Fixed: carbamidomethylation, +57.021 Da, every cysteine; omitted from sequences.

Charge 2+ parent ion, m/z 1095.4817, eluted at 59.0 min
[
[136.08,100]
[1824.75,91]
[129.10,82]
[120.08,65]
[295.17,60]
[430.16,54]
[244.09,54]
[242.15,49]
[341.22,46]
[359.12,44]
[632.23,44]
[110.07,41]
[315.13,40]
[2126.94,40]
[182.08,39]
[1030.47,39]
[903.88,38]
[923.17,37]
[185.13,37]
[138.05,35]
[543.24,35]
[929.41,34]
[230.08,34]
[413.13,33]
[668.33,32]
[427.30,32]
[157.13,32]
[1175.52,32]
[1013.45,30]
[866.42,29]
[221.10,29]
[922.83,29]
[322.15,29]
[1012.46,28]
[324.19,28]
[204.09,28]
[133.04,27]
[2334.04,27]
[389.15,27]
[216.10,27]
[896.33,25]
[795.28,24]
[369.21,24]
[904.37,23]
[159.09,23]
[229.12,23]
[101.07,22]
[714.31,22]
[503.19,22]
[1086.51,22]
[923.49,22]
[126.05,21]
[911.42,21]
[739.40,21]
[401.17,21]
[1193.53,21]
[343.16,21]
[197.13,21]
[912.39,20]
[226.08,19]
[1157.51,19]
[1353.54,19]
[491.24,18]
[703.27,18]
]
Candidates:
* QLVENTDETYCIDNEALY: 99%
Modified residues: only the fixed ones | Elemental formula: C93H140N22O37S | Theoretical neutral mass: 2188.9470 Da | Error: +0.8 ppm | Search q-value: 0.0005
Assigned peaks: imm(Y) 136.08, b15 1824.75, y2 295.17, internal-DNEA 430.16, b2 242.15, b3 341.22, internal-DNE 359.12, internal-NEA 315.13, y1 182.08, b9 1030.47, b8 929.41, b6-NH3 668.33, b10-H2O 1175.52, b9-NH3 1013.45, b9-H2O 1012.46, b3-NH3 324.19, imm(C(cam)) 133.04, internal-CID 389.15, a1 101.07, internal-CIDN 503.19, b8-H2O 911.42, b10 1193.53, internal-VEN 343.16, b8-NH3 912.39, b11 1353.54

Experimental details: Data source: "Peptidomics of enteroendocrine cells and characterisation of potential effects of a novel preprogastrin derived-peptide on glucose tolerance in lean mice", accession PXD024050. The sample derives from Mus musculus. Enzyme field: none; sample not digested. Mass spectrometer: Q Exactive.